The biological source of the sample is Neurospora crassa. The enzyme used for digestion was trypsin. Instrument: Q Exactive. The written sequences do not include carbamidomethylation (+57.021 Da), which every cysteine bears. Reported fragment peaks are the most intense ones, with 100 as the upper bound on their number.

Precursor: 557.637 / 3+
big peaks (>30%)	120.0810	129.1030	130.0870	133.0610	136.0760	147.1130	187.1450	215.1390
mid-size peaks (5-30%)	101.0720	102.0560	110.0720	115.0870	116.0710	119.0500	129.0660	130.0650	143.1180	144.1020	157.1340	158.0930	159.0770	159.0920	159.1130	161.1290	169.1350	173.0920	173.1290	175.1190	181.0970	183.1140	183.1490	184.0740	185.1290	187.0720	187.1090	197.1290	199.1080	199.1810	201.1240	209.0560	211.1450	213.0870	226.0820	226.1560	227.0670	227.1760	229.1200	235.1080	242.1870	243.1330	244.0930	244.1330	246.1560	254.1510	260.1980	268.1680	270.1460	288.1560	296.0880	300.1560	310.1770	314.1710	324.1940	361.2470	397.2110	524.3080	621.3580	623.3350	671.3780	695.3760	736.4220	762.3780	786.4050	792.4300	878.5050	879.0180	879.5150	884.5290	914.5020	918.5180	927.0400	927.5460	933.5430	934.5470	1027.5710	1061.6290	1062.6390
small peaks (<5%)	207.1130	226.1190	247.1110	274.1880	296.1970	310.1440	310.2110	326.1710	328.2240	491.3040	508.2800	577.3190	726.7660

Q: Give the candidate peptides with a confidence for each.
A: DQSVTLLKDFYTLK (near certain)

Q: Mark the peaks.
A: imm. Q at 101.07 | imm. F at 120.08 | y1-18 at 129.10 | y1-17 at 130.09 | imm. Y at 136.08 | y1 at 147.11 | b2-18 at 226.08 | b2-17 at 227.07 | y2-18 at 242.19 | b2 at 244.09 | y2 at 260.20 | SVT-18 internal at 270.15 | SVT internal at 288.16 | TLL-18 internal at 310.21 | TLL internal at 328.22 | y3 at 361.25 | y4 at 524.31 | y10^2 at 621.36 | y5 at 671.38 | y6 at 786.41 | y7 at 914.50 | y8 at 1027.57

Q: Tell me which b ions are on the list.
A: b2.